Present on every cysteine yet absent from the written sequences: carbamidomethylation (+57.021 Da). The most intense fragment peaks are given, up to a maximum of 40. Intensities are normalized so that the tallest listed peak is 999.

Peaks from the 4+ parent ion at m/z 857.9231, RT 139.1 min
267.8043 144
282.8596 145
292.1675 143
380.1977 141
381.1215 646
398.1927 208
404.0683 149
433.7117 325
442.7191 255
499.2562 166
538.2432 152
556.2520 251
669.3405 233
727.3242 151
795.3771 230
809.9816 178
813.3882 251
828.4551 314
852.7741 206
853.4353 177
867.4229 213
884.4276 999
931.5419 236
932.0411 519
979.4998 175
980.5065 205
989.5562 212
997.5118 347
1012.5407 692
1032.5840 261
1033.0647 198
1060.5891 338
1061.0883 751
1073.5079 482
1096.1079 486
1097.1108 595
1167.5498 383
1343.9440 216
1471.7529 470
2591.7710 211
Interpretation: HMSSILGSALVTSPLCDGMPTNFPSPEELRGK
Estimated confidence: 0.90
Chemical formula: C147H238N40O48S3
Calculated monoisotopic mass: 3427.6574 Da
Precursor error: +1.7 ppm
Intensity explained: 42%
Backbone bonds with an ion: 8 of 31
Organism: Sparus aurata
Precursor neutral mass: 3427.663 Da
Labelled peaks: b8-H2O^2 at 398.1927, b9-H2O^2 at 433.7117, b9^2 at 442.7191, b10^2 at 499.2562, b5-H2O at 538.2432, b5 at 556.2520, b6 at 669.3405, b8-H2O at 795.3771, b8 at 813.3882, y7 at 828.4551, b9 at 884.4276, b10-H2O at 979.4998, b10-H2O iso1 at 980.5065, b10 at 997.5118, y9 at 1012.5407, y13 at 1471.7529

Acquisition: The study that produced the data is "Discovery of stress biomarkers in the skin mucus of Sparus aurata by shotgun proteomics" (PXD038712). Sample origin: Sparus aurata. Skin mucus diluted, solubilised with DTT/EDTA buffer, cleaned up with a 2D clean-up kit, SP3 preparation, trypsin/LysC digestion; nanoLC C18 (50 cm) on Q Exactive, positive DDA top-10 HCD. Sample details: material: skin mucus; treatment: hypoxia. Cleaved with trypsin. The measurements were made on Q Exactive.